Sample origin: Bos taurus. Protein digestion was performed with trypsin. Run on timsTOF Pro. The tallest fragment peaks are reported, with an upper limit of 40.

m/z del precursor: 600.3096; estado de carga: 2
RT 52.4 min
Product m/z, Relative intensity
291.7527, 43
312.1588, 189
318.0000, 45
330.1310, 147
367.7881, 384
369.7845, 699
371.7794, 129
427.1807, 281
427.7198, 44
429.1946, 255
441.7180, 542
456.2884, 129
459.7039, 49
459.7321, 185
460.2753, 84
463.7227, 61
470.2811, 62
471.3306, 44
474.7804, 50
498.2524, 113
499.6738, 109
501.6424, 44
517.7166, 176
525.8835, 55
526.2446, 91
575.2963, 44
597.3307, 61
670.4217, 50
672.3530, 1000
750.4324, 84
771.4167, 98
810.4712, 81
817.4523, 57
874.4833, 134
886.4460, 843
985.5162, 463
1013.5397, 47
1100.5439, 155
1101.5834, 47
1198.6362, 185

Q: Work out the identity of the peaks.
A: 460.2753 y4, 575.2963 y5, 672.3530 y6, 771.4167 y7, 886.4460 y8, 985.5162 y9, 1100.5439 y10, 429.1946 b4, 427.1807 internal-DVPD, 526.2446 internal-PDVDV

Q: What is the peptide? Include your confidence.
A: VDVDVPDVDVK (very high)

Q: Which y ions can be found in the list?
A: y4, y5, y6, y7, y8, y9 and y10.

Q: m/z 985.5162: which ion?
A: The signal at m/z 985.5162 is annotated y9: the last 9 residues (VDVPDVDVK), charge 1+.

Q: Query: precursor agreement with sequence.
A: The theoretical m/z is 600.3113, which gives an error of -2.9 ppm.

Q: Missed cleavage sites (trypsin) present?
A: No.